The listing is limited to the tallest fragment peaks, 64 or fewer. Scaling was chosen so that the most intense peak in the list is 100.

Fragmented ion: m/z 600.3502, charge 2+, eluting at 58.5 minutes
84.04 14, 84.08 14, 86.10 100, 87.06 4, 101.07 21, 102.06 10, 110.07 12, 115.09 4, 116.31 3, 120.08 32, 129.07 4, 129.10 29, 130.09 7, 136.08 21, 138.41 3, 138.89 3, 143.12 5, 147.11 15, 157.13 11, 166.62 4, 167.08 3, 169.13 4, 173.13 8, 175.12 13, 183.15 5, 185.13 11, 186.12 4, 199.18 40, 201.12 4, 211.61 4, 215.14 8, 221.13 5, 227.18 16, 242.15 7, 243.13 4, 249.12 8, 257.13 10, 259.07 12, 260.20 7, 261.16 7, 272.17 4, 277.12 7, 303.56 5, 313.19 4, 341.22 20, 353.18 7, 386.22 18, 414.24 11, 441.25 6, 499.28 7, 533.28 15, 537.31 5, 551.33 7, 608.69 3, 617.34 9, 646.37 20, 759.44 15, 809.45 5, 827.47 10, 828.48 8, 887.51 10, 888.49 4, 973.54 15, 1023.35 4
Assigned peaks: 175.12 y1 +R | 386.22 y3 +PN | 533.28 y4 +F | 646.37 y5 +L | 887.51 y7 +QI | 185.13 b2 +AL | 313.19 b3 +Q | 441.25 b4 +Q | 157.13 a2 | 84.04 Q-NH3 immonium | 86.10 L/I immonium | 87.06 N immonium | 101.07 Q immonium | 120.08 F immonium
Proposed peptides:
1. ALQQILFPNR (prob. 99%)
Theoretical neutral mass: 1198.6822 Da | Backbone bonds with an ion: 7 of 9 | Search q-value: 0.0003 | Precursor neutral mass: 1198.686 Da | Order not fixed by the main ion series: A1-L2, P8-N9

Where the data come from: Source species: Bos taurus. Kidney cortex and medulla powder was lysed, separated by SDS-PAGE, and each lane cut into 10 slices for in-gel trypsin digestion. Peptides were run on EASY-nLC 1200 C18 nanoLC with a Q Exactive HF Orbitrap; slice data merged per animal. Recorded for this sample: strain: German Holstein; material: kidney cortex and medulla; medium: total mixed ration, 15% crude protein. The proteins underwent trypsin digestion. Data were collected on Q Exactive HF.